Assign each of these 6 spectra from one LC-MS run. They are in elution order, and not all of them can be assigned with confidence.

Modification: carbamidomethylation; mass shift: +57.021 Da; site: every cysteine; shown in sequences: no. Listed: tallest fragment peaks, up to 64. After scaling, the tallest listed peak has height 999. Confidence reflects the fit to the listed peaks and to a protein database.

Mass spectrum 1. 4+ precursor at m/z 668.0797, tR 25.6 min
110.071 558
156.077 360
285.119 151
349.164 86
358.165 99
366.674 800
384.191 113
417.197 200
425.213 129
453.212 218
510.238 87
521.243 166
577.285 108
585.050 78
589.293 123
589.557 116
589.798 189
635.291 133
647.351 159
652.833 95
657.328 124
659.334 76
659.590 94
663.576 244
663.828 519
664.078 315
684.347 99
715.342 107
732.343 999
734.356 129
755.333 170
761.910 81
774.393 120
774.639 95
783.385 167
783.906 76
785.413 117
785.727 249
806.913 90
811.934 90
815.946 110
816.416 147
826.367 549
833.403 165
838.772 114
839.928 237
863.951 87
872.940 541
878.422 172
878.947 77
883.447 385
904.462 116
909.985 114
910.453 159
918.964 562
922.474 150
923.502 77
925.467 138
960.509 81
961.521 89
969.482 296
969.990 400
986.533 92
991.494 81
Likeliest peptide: DSLHGSTGAVNATRPTLSATPNHVEH
Assignment confidence: very high, 99%
Measured neutral mass: 2668.290 Da
Peak annotations: y6 732.343, y6^2+ 366.674, b19^2+ 918.964, immonium H 110.071, b9 826.367, y16^2+ 872.940, precursor-NH3^4+ 663.828, b20^2+ M+1 969.990, b18^2+ 883.447, y1 156.077, precursor-NH3^4+ M+1 664.078, b20^2+ 969.482, precursor-H2O^4+ 663.576, b17^2+ 839.928, b4 453.212, y7^2+ 417.197, b8 755.333, b16^2+ 783.385, y4 521.243, b19-NH3^2+ 910.453, y2 285.119, y17^2+ 922.474, y5 635.291, a4 425.213, b18^3+ 589.293, b16-H2O^2+ 774.393, y3 384.191, y6-NH3^2+ 358.165, b14^2+ 684.347, y15-H2O^2+ 806.913, b5 510.238, int(PNH) 349.164

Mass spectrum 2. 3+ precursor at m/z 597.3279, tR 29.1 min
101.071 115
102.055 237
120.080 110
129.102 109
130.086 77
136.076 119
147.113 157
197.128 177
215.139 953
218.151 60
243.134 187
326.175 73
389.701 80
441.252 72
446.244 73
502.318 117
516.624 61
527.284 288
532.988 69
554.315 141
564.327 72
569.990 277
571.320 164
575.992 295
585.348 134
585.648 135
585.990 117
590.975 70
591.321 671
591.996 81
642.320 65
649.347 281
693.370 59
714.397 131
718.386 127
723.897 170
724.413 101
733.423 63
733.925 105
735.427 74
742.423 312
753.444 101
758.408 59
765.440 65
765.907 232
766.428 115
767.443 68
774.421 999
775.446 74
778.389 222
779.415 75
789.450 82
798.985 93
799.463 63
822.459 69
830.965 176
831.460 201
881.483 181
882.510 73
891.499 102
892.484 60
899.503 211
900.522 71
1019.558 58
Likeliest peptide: ELTARISQLEM(ox)ARQK
Assignment confidence: very high, 99%
Measured neutral mass: 1788.962 Da
Peak annotations: y13^2+ 774.421, a2 215.139, precursor-H2O^3+ 591.321, y13-CH4SO^2+ 742.423, precursor-CH4SO^3+ 575.992, y5 649.347, a1 102.055, y13-NH3^2+ 765.907, y6 778.389, b8 899.503, y14^2+ M+1 831.460, b2 243.134, b8-H2O 881.483, y14^2+ 830.965, y12^2+ 723.897, b5 571.320, y1 147.113, y14^3+ 554.315, y5-CH4SO 585.348, y4 502.318, immonium Q 101.071, y1-H2O 129.102, y6^2+ 389.701, y1-NH3 130.086, y7^2+ 446.244, b3-H2O 326.175, b8-H2O^2+ 441.252, y14-NH3^2+ 822.459, b13^2+ 758.408

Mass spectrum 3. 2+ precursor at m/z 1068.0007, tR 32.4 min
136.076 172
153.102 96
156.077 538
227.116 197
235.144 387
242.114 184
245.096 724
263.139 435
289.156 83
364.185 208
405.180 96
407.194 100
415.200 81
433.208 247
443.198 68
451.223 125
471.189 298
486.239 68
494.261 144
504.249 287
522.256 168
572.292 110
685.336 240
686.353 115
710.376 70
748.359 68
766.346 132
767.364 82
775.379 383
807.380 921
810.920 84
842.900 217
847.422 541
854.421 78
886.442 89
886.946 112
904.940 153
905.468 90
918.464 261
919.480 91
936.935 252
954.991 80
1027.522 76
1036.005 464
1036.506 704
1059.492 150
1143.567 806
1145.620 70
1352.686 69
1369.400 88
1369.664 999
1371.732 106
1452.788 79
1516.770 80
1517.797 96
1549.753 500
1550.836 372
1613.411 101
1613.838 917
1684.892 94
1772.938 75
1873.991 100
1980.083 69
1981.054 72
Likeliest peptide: YVTSAPM(ox)PEPQAPGRYFAH
Assignment confidence: very high, 99%
Measured neutral mass: 2133.987 Da
Peak annotations: y12 1369.664, y14^2+ 807.380, y10 1143.567, int(PM(ox)) 245.096, precursor-CH4SO^2+ M+1 1036.506, y7 847.422, y1 156.077, y14-CH4SO 1549.753, precursor-CH4SO^2+ 1036.005, b2 263.139, a2 235.144, y14-CH4SO^2+ 775.379, int(PM(ox)PE) 471.189, b5-H2O 504.249, y8 918.464, y17^2+ 936.935, b4-H2O 433.208, y12^2+ 685.336, y15^2+ 842.900, b3 364.185, y2 227.116, immonium Y 136.076, b5 522.256, y17-CH4SO^2+ 904.940, precursor-NH3^2+ 1059.492, a5 494.261, b7 766.346, b4 451.223, y10^2+ 572.292

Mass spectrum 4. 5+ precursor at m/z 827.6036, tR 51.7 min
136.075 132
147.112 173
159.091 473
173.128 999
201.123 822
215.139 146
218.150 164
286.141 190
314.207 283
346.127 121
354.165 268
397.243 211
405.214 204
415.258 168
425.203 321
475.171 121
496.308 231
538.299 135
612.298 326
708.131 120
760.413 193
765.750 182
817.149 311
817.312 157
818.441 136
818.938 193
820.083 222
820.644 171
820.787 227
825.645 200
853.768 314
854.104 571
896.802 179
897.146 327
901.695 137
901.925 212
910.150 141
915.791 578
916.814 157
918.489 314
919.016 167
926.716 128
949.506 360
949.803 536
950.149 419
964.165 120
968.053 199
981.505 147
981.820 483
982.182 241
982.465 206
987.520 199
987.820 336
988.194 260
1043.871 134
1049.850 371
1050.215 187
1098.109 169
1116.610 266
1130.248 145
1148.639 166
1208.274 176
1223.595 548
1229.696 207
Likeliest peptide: SILTVSEEEWNTGETYTCVVAHEALPNRVTERTVDK
Assignment confidence: high, 90%
Measured neutral mass: 4132.982 Da
Peak annotations: a2 173.128, b2 201.123, y24^3+ 915.791, y22^3+ M+1 854.104, immonium W 159.091, y22^3+ 853.768, y16^2+ 918.489, b3 314.207, b5-H2O 496.308, y21^3+ 820.083, b4-H2O 397.243, y1 147.112, b4 415.258, immonium Y 136.075, int(SEE) 346.127

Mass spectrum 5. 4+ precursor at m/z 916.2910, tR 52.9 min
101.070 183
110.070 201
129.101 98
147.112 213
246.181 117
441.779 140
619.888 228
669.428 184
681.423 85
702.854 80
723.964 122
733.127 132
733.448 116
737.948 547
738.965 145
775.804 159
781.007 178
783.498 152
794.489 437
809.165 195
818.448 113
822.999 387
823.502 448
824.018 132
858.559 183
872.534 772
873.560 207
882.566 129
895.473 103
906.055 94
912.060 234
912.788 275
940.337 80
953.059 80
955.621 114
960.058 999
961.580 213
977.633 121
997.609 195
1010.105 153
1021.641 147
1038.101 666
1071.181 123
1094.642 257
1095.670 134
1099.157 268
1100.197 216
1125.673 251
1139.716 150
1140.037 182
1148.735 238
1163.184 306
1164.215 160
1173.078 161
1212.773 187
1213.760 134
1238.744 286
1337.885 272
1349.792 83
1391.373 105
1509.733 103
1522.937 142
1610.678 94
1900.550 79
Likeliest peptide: KPRLLLFSPSVVHLGVPLSVGVQLQDVPRGQVVK
Assignment confidence: high, 90%
Measured neutral mass: 3661.135 Da
Peak annotations: y18^2+ 960.058, b16^2+ 872.534, y20^2+ 1038.101, b13^2+ 737.948, b15^2+ M+1 823.502, b14^2+ 794.489, b15^2+ 822.999, y22^2+ 1163.184, b11 1238.744, b21^2+ 1099.157, y21^2+ 1094.642, b17-H2O^2+ 912.060, b11^2+ 619.888, y1 147.112, immonium H 110.070, b12^2+ 669.428, immonium Q 101.070, y7 783.498, b10 1139.716, y8^2+ 441.779, y8 882.566, y2 246.181, b8 955.621, y1-H2O 129.101

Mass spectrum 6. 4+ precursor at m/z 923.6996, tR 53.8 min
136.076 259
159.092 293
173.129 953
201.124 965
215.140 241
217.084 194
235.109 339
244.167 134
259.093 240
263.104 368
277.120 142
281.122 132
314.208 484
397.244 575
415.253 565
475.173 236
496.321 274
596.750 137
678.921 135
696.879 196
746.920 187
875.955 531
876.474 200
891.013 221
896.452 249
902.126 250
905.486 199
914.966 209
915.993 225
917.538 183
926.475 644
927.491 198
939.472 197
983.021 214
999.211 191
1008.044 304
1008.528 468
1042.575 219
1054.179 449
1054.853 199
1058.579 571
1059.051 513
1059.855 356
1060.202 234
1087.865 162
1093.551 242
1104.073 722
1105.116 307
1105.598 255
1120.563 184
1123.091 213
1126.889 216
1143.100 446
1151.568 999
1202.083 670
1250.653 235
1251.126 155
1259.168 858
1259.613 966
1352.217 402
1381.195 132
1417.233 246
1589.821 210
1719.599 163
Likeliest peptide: SILTVSEEEWNTGETYTCVVAHEALPNRVTER isolated at M+1
Assignment confidence: moderate, 70%
Alternatives: SILTVSEEEWN(deam)TGETYTCVVAHEALPNRVTER - very low, 20%
The extra dalton could be deamidation or an isotope peak.
Measured neutral mass: 3690.769 Da (M+1 peak)
Peak annotations for the first candidate: y20^2+ 1151.568, b2 201.124, a2 173.129, y21^2+ 1202.083, y16^2+ 926.475, b4-H2O 397.244, b4 415.253, y15^2+ 875.955, b3 314.208, immonium W 159.092, b5-H2O 496.321, immonium Y 136.076, y12^2+ 696.879

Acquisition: The material is from Homo sapiens. Fragmentation was carried out by HCD.